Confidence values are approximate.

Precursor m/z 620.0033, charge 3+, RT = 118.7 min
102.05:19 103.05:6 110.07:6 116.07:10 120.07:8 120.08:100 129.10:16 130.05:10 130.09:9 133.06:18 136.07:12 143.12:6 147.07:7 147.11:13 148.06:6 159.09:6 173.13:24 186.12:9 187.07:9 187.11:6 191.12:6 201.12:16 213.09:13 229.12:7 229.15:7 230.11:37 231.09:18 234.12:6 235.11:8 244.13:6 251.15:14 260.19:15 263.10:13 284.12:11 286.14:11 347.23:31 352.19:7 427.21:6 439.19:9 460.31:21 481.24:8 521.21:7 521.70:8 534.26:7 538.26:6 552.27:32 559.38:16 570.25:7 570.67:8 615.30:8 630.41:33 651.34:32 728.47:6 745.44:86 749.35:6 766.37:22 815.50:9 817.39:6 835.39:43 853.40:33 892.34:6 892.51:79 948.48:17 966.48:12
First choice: IHTEAVDSLFDAVLSLK, probability 0.99
Modifications: none
Explained intensity: 75%
Bonds covered: 15 of 16
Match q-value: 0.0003
Protein's organism: Blautia producta
Interpreted peaks: 120.08: F immonium, 745.44: y7, 892.51: y8, 835.39: b8-H2O, 853.40: b8, 630.41: y6, 552.27: b5, 651.34: b6, 347.23: y3, 173.13: int. SL-CO, 766.37: b7, 460.31: y4, 102.05: E immonium, 231.09: int. TE, 948.48: b9-H2O, 201.12: int. SL, 559.38: y5, 129.10: y1-H2O, 260.19: y2, 251.15: b2, 263.10: int. FD, 147.11: y1, 213.09: int. TE-H2O, 966.48: b9, 286.14: int. AVD, 187.07: int. DA, 130.09: y1-NH3, 439.19: int. HTEA, 481.24: b4, 235.11: int. FD-CO, 352.19: b3, 534.26: b5-H2O, 110.07: H immonium, 427.21: b8++

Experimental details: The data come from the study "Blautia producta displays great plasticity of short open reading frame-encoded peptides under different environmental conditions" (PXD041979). Species sampled: Blautia producta ATCC 27340 = DSM 2950. Sample details: strain: DSM 2950; genome: CP039126; material: cells; time: exponential phase; medium: YCFA; extract: low-molecular-weight fraction, basic depletion (ACN/TEAB). Protein digestion was performed with trypsin. Dissociation method: HCD.